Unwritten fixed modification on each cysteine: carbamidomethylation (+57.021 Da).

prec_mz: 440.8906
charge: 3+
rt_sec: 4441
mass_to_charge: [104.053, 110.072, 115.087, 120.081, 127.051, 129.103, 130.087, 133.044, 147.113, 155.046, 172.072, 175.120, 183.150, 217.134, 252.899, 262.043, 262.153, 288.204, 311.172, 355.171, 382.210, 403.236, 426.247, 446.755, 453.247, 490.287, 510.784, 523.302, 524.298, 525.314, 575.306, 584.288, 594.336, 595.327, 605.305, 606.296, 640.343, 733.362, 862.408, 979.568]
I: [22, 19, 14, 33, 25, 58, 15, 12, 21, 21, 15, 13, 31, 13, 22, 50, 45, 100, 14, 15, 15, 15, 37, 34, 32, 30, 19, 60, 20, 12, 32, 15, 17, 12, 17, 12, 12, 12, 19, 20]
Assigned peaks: 175.120 -> y1 | 288.204 -> y2 | 446.755 -> y7++ | 510.784 -> y8++ | 575.306 -> y9++ | 172.072 -> b2 | 155.046 -> b2-NH3 | 120.081 -> immonium F
Best match: GNEQSFRVDLR
Estimated confidence: highly likely
Mass error: -6.2 ppm; Cleavages seen: 5 of 10; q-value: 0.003; Neutral mass: 1319.650 Da

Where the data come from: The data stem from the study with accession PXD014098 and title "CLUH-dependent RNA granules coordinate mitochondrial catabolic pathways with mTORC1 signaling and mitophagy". Sample organism: Mus musculus. Experimental condition: material: primary hepatocytes; genotype: liver-specific Cluh knockout. Cleavage enzyme: trypsin. Fragmentation was carried out by HCD, with Q Exactive as the instrument.